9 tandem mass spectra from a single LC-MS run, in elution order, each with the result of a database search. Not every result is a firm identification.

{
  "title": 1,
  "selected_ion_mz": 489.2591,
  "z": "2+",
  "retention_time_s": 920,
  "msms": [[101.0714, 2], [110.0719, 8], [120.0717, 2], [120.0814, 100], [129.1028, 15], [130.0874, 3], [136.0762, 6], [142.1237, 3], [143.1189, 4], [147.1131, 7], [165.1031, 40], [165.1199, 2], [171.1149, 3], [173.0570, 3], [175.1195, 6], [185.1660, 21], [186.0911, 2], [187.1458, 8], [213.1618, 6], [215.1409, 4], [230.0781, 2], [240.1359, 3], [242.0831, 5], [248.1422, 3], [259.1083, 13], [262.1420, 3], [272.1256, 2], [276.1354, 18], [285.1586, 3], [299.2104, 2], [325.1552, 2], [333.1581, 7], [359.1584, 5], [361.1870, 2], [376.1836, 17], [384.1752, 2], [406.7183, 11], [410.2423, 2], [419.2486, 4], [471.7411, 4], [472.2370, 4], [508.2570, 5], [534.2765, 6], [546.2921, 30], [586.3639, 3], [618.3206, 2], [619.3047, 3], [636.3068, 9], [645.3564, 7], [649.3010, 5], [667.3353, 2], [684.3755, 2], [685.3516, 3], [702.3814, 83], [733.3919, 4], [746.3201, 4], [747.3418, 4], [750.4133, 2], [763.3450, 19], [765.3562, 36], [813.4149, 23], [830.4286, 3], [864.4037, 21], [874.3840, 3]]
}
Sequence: FQGVGINDK
Conf.: 0.99
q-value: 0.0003; Observed mass: 976.504 Da
What each peak is: imm. Q at 101.07, imm. F at 120.08, y1-18 at 129.10, y1-17 at 130.09, int GI-28 at 143.12, y1 at 147.11, int GI at 171.11, int ND at 230.08, a2 at 248.14, b2-17 at 259.11, y2 at 262.14, b2 at 276.14, int QGV at 285.16, b3 at 333.16, y3-17 at 359.16, y3 at 376.18, y8-18^2 at 406.72, y4-17 at 472.24, y5 at 546.29, y6 at 645.36, y7-18 at 684.38, y7-17 at 685.35, y7 at 702.38, y8-17 at 813.41, y8 at 830.43

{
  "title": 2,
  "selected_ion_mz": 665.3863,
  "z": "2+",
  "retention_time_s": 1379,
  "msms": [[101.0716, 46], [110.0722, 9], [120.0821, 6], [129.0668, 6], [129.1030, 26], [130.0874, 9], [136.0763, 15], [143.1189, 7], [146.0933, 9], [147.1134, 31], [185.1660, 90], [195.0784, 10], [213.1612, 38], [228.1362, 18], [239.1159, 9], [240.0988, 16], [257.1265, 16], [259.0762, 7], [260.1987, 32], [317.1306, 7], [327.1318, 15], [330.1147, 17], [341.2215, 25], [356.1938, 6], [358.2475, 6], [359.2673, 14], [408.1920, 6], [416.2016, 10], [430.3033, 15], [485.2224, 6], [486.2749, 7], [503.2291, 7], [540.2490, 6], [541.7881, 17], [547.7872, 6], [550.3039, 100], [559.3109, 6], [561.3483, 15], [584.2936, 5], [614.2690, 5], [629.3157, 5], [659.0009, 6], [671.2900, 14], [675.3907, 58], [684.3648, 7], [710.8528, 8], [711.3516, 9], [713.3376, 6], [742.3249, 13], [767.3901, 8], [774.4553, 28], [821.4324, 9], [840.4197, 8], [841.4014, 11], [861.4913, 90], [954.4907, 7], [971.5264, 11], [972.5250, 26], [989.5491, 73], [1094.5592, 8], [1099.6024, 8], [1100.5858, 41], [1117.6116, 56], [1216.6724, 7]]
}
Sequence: IVQQSVNMAVLK
Conf.: 0.99
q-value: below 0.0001; Observed mass: 1328.758 Da
What each peak is: imm. Q at 101.07, y1-18 at 129.10, y1-17 at 130.09, y1 at 147.11, a2 at 185.17, b2 at 213.16, int VQ at 228.14, int QQ at 257.13, y2 at 260.20, int NMA at 317.13, b3 at 341.22, int VQQ at 356.19, y3 at 359.27, int VNMA at 416.20, y4 at 430.30, y9-18^2 at 486.27, y10-18^2 at 550.30, y10^2 at 559.31, y5 at 561.35, y6 at 675.39, y7 at 774.46, y8 at 861.49, b9-17 at 954.49, y9-18 at 971.53, y9-17 at 972.53, y9 at 989.55, y10-18 at 1099.60, y10-17 at 1100.59, y10 at 1117.61, y11 at 1216.67

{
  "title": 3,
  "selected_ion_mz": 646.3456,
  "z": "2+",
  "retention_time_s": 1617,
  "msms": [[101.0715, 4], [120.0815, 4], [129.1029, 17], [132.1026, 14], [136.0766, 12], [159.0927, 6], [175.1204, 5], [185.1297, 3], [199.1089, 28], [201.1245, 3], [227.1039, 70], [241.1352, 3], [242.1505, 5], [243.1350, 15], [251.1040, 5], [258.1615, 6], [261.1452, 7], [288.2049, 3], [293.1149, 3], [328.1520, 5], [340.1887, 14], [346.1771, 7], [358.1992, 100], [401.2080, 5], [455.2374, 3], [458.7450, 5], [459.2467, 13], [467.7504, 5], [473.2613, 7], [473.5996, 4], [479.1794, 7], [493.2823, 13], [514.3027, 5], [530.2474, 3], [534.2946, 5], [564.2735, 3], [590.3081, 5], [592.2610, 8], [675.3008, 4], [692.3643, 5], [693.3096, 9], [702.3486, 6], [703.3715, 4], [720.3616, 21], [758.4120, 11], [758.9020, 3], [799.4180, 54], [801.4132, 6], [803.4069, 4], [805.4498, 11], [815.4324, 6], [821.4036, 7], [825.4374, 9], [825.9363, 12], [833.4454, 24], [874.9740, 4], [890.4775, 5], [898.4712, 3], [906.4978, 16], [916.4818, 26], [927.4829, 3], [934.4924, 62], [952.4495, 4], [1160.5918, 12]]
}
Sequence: KIYEGEITPEL
Conf.: 0.99
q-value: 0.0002; Observed mass: 1290.677 Da
What each peak is: y1 at 132.10, imm. Y at 136.08, int TP at 199.11, int PE at 227.10, y2-18 at 243.14, y2 at 261.15, int YE at 293.11, int TPE at 328.15, y3-18 at 340.19, y3 at 358.20, int GEIT at 401.21, b8-18^2 at 458.75, y4 at 459.25, b8^2 at 467.75, int YEGE at 479.18, b4 at 534.29, a6 at 692.36, b6-18 at 702.35, b6 at 720.36, a7 at 805.45, b7-18 at 815.43, b7 at 833.45, a8 at 906.50, b8-18 at 916.48, b8 at 934.49, b10 at 1160.59

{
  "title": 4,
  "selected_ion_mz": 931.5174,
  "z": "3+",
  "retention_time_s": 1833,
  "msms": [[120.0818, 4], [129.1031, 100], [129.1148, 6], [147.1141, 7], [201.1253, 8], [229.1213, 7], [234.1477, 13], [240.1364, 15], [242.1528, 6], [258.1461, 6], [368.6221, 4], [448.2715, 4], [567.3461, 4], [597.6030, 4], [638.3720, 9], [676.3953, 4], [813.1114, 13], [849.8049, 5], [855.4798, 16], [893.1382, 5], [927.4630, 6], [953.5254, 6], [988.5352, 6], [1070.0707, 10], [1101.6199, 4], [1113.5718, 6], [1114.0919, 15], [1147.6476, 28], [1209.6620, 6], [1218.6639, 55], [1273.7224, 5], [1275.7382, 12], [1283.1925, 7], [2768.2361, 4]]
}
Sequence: VEKPLSYAQDATTIKPQFVVETISK
Conf.: 0.90
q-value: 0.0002; Observed mass: 2791.530 Da
What each peak is: imm. F at 120.08, y1-18 at 129.10, y1 at 147.11, a2 at 201.13, b2 at 229.12, y2 at 234.15, int EK-18 at 240.14, int EK at 258.15, y4 at 448.27, b5 at 567.35, y11^2 at 638.37, y6 at 676.40, y23^3 at 855.48, y18^2 at 988.54, y19^2 at 1070.07, y20^2 at 1113.57, y10 at 1147.65, y22-18^2 at 1209.66, y22^2 at 1218.66, y23-18^2 at 1273.72, y11 at 1275.74

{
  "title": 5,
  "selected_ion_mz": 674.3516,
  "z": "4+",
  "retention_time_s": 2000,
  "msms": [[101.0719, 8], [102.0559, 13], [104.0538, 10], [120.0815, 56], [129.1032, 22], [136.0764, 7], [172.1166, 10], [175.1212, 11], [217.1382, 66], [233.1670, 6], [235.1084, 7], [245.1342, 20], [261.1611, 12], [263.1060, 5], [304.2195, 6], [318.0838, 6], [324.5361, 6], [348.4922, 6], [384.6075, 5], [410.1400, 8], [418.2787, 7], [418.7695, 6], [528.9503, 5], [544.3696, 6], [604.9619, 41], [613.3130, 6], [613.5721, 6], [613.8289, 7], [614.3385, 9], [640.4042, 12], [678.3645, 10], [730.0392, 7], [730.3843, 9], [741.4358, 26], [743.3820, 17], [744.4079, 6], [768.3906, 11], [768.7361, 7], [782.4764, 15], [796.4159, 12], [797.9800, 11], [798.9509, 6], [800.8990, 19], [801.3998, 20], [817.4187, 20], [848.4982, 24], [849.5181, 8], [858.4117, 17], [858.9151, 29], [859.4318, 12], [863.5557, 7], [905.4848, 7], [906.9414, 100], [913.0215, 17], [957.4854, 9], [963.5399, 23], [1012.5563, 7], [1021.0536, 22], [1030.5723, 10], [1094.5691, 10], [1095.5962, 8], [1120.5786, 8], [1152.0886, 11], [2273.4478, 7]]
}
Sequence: MIFDM[Oxidation]DTETLPREELEALQLKR
Conf.: 0.90
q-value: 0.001; Observed mass: 2693.377 Da
What each peak is: imm. Q at 101.07, imm. E at 102.06, imm. M at 104.05, imm. F at 120.08, y1 at 175.12, a2 at 217.14, b2 at 245.13, int FDM[Oxidation] at 410.14, y4 at 544.37, y20^4 at 613.31, y5-17 at 640.40, y18^3 at 730.04, y12^2 at 741.44, y19^3 at 768.39, y13^2 at 797.98, y20^3 at 817.42, y14^2 at 848.50, y15^2 at 913.02, y16^2 at 963.54, y17-17^2 at 1012.56, y17^2 at 1021.05, y18^2 at 1094.57, y19^2 at 1152.09

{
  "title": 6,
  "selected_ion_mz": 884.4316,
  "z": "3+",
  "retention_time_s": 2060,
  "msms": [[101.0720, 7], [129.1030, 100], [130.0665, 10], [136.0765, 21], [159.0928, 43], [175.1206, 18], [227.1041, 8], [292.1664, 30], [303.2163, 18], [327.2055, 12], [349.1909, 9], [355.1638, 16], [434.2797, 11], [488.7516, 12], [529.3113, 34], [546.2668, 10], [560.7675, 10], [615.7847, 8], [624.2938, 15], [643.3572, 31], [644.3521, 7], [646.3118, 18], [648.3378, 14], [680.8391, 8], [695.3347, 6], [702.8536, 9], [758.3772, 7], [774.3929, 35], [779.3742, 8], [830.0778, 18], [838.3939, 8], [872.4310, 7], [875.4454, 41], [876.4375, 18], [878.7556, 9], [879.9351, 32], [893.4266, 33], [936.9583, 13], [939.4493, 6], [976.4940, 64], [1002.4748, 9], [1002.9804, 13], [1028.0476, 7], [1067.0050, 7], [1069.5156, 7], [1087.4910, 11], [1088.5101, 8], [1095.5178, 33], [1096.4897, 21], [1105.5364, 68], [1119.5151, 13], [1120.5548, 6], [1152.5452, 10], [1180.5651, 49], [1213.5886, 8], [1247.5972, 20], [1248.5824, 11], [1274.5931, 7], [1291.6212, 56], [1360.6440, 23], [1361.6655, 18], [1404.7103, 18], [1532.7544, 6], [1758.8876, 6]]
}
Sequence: YKGLGEMNPEQLWETTMNPEKR
Conf.: 0.99
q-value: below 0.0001; Observed mass: 2650.273 Da
What each peak is: imm. Q at 101.07, imm. Y at 136.08, imm. W at 159.09, y1 at 175.12, int PE at 227.10, b2 at 292.17, y2 at 303.22, b3 at 349.19, int PEQ at 355.16, y8^2 at 488.75, y4 at 529.31, b11-17^2 at 615.78, b11^2 at 624.29, y5 at 643.36, y10^2 at 646.31, b6 at 648.34, b12^2 at 680.84, y11^2 at 702.85, y12-17^2 at 758.38, y6 at 774.39, b7 at 779.37, y21^3 at 830.08, b14^2 at 838.39, y7 at 875.45, precursor-17^3 at 878.76, y14^2 at 879.94, b8 at 893.43, y15^2 at 936.96, b16^2 at 939.45, y8 at 976.49, y16^2 at 1002.47, y16^2 13C at 1002.98, y17^2 at 1067.01, y9-17 at 1088.51, y18^2 at 1095.52, y9 at 1105.54, b10 at 1119.52, y20^2 at 1180.57, b11 at 1247.60, y10-17 at 1274.59, y10 at 1291.62, b12 at 1360.64, y11 at 1404.71, y12 at 1532.75, y14 at 1758.89

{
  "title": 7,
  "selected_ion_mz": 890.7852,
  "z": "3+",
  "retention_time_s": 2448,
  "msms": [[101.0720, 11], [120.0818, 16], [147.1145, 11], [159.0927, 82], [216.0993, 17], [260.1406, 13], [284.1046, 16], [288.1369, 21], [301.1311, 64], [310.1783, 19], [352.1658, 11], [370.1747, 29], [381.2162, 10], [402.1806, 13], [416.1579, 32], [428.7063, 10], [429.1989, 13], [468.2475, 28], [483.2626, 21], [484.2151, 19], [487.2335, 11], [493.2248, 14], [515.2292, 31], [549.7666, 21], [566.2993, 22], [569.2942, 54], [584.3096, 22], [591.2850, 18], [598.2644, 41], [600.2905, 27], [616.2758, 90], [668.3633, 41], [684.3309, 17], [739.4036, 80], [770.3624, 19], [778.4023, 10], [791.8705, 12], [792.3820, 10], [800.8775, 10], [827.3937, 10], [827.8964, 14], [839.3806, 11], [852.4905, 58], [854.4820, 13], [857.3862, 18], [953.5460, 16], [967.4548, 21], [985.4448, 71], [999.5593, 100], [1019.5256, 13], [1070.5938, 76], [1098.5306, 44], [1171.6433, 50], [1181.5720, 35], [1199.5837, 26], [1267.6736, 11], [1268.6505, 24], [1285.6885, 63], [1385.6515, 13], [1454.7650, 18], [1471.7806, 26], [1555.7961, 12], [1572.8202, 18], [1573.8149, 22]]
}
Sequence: YHDVTPGSQITWNTAFLAVTSAYK
Conf.: 0.99
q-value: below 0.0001; Observed mass: 2669.334 Da
What each peak is: imm. Q at 101.07, imm. F at 120.08, y1 at 147.11, imm. W at 159.09, int SQ at 216.10, int TW-28 at 260.14, int TW at 288.14, b2 at 301.13, y2 at 310.18, int HDV at 352.17, int PGSQ at 370.17, y3 at 381.22, int TWN at 402.18, b3 at 416.16, b8^2 at 429.20, y4 at 468.25, int PGSQI at 483.26, b9-18^2 at 484.22, a4 at 487.23, b9^2 at 493.22, b4 at 515.23, b10^2 at 549.77, y5 at 569.29, int PGSQIT at 584.31, b11-18^2 at 591.29, b5-18 at 598.26, b11^2 at 600.29, b5 at 616.28, y6 at 668.36, b12-18^2 at 684.33, y7 at 739.40, y14-17^2 at 778.40, b14-18^2 at 791.87, b14^2 at 800.88, b15-18^2 at 827.39, b15-18^2 13C at 827.90, b8-18 at 839.38, y8 at 852.49, b8 at 857.39, b9 at 985.44, y9 at 999.56, y19-17^2 at 1019.53, y10 at 1070.59, b10 at 1098.53, y11 at 1171.64, b11-18 at 1181.57, b11 at 1199.58, y12-18 at 1267.67, y12-17 at 1268.65, y12 at 1285.69, b12 at 1385.65, y13 at 1471.78, y14-17 at 1555.80, y14 at 1572.82, y14 13C at 1573.81

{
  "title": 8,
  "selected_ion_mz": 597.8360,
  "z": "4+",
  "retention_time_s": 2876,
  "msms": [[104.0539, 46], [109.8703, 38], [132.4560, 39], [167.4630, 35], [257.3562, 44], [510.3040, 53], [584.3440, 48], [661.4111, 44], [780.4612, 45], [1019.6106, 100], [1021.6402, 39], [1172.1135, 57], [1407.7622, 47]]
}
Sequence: IASAVAALMAAVANDPAAAAVLAAHK
Conf.: 0.60
Observed mass: 2387.315 Da
What each peak is: imm. M at 104.05, y11^2 at 510.30, b7 at 584.34, y8 at 780.46, y11 at 1019.61

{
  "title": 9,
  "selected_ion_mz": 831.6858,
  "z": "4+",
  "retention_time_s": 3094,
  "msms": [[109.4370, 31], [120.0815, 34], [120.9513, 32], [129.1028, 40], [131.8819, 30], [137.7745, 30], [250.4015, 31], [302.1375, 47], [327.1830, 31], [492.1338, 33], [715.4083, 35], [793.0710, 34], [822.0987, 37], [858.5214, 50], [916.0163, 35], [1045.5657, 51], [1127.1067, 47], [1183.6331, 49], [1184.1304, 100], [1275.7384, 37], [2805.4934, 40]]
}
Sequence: AETIDDLTVNYEEDGVMLTKELDKVILTR
Conf.: 0.60
Observed mass: 3322.714 Da
What each peak is: b3 at 302.14, y15^2 at 858.52, y16^2 at 916.02, y20^2 at 1183.63, y20^2 13C at 1184.13

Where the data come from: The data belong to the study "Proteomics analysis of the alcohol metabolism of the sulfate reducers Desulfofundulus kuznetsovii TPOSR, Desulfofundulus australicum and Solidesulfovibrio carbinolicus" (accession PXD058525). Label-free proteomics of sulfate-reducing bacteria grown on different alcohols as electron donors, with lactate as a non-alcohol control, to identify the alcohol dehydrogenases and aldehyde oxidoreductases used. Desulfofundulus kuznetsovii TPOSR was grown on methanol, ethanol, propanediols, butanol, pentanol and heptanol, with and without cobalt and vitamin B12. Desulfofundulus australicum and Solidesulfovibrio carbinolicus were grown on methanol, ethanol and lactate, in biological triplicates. Mid-exponential cells pelleted, sonicated, reduced (DTT), urea-denatured, acrylamide-alkylated, protein aggregation capture on magnetic beads, on-bead trypsin digestion, C8 cleanup; label-free nLC-MS/MS on Orbitrap Exploris 480. Recorded for this sample: material: cells; genotype: wild type; treatment: electron donor: ethanol; dose: 20 mM; medium: sulfate basal medium with cobalt and vitamin B12; time: mid-exponential phase. The enzyme used for digestion was trypsin. Precursors were fragmented using HCD; instrument: Orbitrap Exploris 480.